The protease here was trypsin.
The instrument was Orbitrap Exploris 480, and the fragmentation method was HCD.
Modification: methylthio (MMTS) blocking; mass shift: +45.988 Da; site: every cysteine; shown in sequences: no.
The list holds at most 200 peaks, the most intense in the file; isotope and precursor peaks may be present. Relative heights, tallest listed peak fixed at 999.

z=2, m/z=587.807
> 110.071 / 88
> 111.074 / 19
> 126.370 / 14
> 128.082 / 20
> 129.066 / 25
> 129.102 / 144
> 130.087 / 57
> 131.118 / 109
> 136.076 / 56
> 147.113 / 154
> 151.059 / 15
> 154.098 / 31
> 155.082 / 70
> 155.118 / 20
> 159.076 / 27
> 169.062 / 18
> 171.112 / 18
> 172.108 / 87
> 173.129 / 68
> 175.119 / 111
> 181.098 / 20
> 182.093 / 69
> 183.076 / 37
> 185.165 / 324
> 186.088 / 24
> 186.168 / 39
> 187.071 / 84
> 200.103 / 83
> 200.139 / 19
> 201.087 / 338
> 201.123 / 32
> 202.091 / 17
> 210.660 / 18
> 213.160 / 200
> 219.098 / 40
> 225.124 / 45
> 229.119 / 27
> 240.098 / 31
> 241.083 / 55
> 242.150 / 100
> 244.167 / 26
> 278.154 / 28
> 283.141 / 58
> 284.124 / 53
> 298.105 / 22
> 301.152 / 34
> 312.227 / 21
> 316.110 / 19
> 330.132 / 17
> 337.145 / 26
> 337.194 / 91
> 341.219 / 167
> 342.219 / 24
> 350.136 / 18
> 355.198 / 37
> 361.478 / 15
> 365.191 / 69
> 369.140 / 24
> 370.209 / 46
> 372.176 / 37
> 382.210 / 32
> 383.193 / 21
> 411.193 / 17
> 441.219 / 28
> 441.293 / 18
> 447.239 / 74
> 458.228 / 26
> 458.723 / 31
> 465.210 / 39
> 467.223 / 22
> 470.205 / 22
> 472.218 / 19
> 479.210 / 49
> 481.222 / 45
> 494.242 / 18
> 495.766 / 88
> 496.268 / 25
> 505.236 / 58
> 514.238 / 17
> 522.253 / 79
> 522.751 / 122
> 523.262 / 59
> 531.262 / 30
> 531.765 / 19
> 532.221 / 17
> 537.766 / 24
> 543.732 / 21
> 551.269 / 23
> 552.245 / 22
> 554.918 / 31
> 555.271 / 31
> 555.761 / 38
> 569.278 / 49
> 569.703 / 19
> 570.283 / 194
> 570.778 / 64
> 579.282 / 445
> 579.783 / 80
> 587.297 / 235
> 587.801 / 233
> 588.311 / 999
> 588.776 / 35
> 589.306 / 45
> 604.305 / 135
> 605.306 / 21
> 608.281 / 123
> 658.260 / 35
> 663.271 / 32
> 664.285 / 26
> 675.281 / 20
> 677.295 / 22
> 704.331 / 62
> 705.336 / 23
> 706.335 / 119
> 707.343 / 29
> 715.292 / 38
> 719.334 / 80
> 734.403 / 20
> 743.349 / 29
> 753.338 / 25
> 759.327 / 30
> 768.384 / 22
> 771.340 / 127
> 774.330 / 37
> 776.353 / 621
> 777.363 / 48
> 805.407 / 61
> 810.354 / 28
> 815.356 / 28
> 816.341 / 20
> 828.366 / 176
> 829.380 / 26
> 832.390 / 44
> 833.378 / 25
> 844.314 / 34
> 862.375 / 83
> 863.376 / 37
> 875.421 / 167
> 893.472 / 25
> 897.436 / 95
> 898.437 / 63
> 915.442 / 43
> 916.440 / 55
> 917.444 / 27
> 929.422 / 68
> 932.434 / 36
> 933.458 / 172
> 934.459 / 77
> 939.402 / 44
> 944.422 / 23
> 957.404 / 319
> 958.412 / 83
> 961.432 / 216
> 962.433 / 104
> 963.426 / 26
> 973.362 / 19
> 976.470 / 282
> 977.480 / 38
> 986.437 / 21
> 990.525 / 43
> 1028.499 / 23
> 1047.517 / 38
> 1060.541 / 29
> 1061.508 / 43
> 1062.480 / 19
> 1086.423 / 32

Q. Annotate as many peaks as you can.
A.
mz,ion
147.113,y1 +K
278.154,y2 +M
441.219,y3 +Y
569.278,y4 +Q
706.335,y5 +H
805.407,y6 +V
933.458,y7 +Q
1061.508,y8 +Q
531.262,y8 2+
242.150,b2 +LQ
370.209,b3 +Q
734.403,b6 +VHQ
1028.499,b8 +YM
129.102,y1-H2O
130.087,y1-NH3
551.269,y4-H2O
552.245,y4-NH3
916.440,y7-NH3
458.723,y7-NH3 2+
522.751,y8-NH3 2+
225.124,b2-NH3
579.282,parent-NH3 2+
365.191,internal QVH
110.071,imm H
136.076,imm Y
111.074,imm H isotope
531.765,y8 2+ isotope
579.783,parent-NH3 2+ isotope
707.343,y5 isotope
917.444,y7-NH3 isotope
934.459,y7 isotope

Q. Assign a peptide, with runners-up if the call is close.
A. LQQVHQYMK
ID confidence: 0.99

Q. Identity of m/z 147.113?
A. It is y1 at m/z 147.113: the last residue (K), charge 1+.